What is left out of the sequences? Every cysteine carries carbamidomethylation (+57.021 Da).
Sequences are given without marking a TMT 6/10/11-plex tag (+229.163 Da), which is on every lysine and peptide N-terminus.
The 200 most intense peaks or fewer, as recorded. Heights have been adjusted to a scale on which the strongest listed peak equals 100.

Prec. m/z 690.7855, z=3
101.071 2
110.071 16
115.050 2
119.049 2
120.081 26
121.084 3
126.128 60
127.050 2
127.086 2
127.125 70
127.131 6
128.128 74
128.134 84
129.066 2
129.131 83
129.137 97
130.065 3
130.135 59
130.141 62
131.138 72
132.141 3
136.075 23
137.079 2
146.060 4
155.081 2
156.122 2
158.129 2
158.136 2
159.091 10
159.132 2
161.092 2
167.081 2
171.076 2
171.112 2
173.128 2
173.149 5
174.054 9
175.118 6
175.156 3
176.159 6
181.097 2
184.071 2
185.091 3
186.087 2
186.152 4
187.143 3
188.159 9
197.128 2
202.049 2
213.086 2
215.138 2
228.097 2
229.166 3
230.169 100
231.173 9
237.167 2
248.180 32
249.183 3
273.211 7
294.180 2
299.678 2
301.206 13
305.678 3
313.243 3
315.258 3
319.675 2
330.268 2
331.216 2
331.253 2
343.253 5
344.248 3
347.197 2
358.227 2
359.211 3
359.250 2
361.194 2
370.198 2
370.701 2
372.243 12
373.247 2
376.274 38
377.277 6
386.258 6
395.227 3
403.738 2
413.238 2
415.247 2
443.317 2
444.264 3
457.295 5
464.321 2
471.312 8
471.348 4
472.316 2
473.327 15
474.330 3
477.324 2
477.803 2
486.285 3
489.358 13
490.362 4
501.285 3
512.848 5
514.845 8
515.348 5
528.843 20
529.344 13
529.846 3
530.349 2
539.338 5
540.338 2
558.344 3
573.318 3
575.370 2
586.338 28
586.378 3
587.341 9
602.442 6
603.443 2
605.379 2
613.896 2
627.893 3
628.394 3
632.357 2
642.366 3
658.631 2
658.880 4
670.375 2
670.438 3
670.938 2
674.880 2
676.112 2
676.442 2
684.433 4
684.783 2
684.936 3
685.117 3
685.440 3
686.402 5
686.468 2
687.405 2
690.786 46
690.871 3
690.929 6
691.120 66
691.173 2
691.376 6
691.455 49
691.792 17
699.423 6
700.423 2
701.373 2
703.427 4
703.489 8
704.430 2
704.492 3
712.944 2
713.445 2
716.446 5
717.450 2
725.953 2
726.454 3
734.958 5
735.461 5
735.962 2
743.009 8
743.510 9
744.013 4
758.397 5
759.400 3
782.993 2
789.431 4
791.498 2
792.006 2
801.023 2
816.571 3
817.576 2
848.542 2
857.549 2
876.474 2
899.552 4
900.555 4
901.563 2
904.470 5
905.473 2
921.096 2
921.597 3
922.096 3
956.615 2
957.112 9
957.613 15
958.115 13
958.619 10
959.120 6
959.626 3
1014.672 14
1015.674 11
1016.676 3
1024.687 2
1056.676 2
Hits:
  AAVDLKPTLTIIK [high]
Modified residues: only the fixed ones; Chemical formula: C88[13C]12H175N18[15N]3O24; Bonds covered: 11 of 12; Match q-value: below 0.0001; Measured neutral mass: 2069.335 Da
Labelled peaks: tag ion 230.169; reporter 129.137; reporter 128.134; reporter 129.131; reporter 128.128; reporter 131.138; reporter 127.125; precursor+++ iso1 691.120; reporter 130.141; reporter 126.128; reporter 130.135; precursor+++ iso2 691.455; precursor+++ 690.786; y1+ 376.274; b4+ 586.338; b6++ 528.843; precursor+++ iso3 691.792; y7+ 1014.672; b6++ iso1 529.344; y2+ 489.358; b1+ 301.206; b2+ 372.243; y7+ iso1 1015.674; tag ion iso1 231.173; y9++ iso1 743.510; b4+ iso1 587.341; y9++ 743.009; b3+ 471.312; y4+ 703.489; a1+ 273.211; reporter 127.131; y1+ iso1 377.277; y3+ 602.442; b5+ 699.423; b10++ 734.958; b10++ iso1 735.461; y2-H2O+ 471.348; y9++ iso2 744.013; b9++ 684.433; y2+ iso1 490.362; b8++ 627.893; y7+ iso2 1016.676; b6++ iso2 529.846; a2+ 344.248; b10-H2O++ iso1 726.454; b9++ iso1 684.936; a4+ 558.344; precursor-H2O+++ iso1 685.117; y5+ 816.571; y4+ iso1 704.492; b8++ iso1 628.394; internal DLK 586.378; reporter iso1 132.141; internal VDLK 685.440; b11++ iso1 792.006; b11++ 791.498; b10-H2O++ 725.953; precursor-H2O+++ 684.783; b2+ iso1 373.247; y8++ 686.468; b10++ iso2 735.962; b5+ iso1 700.423; b6++ iso3 530.349; y3+ iso1 603.443; a3+ 443.317; internal PTLT 413.238; y1-NH3+ 359.250; b3+ iso1 472.316; y5+ iso1 817.576; b11-NH3++ 782.993; b6+ 1056.676

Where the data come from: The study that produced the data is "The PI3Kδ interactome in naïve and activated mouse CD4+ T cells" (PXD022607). Sample source (organism): Mus musculus. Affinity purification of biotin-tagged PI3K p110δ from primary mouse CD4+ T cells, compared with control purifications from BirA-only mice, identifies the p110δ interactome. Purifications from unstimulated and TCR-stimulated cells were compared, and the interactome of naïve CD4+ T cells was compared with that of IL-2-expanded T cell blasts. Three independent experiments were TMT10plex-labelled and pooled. Sample conditions: material: CD4+ T cell blasts; extract: streptavidin affinity purification; mixed: p110δ-AviTag vs control pull-down, unstimulated vs TCR-stimulated. Digestion protease: trypsin. Instrument: Q Exactive Plus (fragmentation by HCD).